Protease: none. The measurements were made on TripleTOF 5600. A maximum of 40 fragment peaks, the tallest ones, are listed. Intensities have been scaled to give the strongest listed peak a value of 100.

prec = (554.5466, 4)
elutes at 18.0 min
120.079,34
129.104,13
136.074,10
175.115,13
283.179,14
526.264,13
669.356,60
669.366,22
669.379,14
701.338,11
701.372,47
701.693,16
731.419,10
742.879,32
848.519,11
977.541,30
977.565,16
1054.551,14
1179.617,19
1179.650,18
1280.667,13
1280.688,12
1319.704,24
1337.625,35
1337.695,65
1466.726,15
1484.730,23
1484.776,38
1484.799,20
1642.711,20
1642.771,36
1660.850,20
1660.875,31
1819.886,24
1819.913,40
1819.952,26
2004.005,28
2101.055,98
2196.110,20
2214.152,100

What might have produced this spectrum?
LPGKSTFFGTSDEFIEKRR, firm, 99%

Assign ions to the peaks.
120.08 is Imm-F, 175.12 is y1, 283.18 is int. PGK, 669.36 is y11++, 701.37 is y18+++, 731.42 is b7, 742.88 is y12++, 848.52 is y6, 977.54 is y7, 1179.62 is y9, 1280.67 is y10, 1319.70 is y11-H2O, 1337.70 is y11, 1466.73 is y12-H2O, 1484.73 is y12, 1819.89 is y15